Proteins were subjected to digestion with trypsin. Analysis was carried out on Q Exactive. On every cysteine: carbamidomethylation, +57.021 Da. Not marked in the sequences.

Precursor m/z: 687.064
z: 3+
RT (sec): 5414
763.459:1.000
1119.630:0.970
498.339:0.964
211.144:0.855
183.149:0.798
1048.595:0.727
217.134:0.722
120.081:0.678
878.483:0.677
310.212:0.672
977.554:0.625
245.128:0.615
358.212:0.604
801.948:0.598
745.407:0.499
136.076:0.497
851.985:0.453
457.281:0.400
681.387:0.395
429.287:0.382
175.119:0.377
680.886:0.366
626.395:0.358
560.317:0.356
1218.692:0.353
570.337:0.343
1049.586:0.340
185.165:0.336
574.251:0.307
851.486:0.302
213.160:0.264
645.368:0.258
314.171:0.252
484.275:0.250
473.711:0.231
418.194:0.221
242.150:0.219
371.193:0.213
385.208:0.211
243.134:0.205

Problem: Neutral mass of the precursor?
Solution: Evaluating 3 × (m/z − 1.00728) gives 2058.170 Da.

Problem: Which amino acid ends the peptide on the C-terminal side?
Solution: Arginine, written R.

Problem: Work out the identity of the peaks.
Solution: 175.119 [y(1)] | 498.339 [y(4)] | 626.395 [y(5)] | 763.459 [y(6)] | 878.483 [y(7)] | 977.554 [y(8)] | 1048.595 [y(9)] | 1119.630 [y(10)] | 560.317 [y(10)^2+] | 1218.692 [y(11)] | 645.368 [y(12)^2+] | 680.886 [y(13)^2+] | 745.407 [y(14)^2+] | 801.948 [y(15)^2+] | 851.486 [y(16)^2+] | 245.128 [b(2)] | 358.212 [b(3)] | 457.281 [b(4)] | 217.134 [a(2)] | 429.287 [a(4)] | 681.387 [parent-NH3^3+] | 183.149 [internal-PL-CO] | 185.165 [internal-LV-CO] | 211.144 [internal-PL] | 213.160 [internal-LV] | 242.150 [internal-AAV] | 243.134 [internal-IE] | 310.212 [internal-PLV] | 314.171 [internal-IEA] | 371.193 [internal-EAAV] | 385.208 [internal-IEAA] | 120.081 [imm. F] | 851.985 [y(16)^2+ iso1] | 1049.586 [y(9) iso1]

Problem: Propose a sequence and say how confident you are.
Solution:
- FPLVIEAAVAAVDHQPLLR (0.99)

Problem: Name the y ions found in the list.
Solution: y1, y4, y5, y6, y7, y8, y9, y10, y11, y12, y13, y14, y15 and y16.